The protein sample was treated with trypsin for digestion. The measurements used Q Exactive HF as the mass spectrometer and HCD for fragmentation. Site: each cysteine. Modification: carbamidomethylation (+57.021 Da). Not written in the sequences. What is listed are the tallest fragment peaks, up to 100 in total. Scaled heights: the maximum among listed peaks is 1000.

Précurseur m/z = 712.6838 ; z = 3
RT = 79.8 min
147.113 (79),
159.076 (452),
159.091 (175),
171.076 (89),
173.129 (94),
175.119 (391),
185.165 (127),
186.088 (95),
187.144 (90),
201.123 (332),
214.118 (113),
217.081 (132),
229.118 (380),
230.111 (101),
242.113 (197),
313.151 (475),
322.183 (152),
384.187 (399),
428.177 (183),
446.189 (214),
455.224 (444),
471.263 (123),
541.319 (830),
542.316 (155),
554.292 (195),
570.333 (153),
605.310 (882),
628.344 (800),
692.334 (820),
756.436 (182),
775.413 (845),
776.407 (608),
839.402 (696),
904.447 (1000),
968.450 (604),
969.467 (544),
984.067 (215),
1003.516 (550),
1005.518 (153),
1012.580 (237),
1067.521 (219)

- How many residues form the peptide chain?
  Residues: 19.

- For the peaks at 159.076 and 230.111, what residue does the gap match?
  The gap equals 71.035 and corresponds to alanine (A), which has a residue mass of 71.037.

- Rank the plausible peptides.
  SAATDIFSYLVEFSPSM[+15.9949]VR (secure)

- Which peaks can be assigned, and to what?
  175.119 → y1
605.310 → y5
692.334 → y6
839.402 → y7
968.450 → y8
1067.521 → y9
159.076 → b2
230.111 → b3
446.189 → b5
628.344 → y6-CH4SO
775.413 → y7-CH4SO
904.447 → y8-CH4SO
1003.516 → y9-CH4SO
313.151 → b4-H2O
428.177 → b5-H2O

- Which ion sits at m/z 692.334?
  mz=692.334; ion=y6; description=the last 6 residues (SPSMVR), charge 1+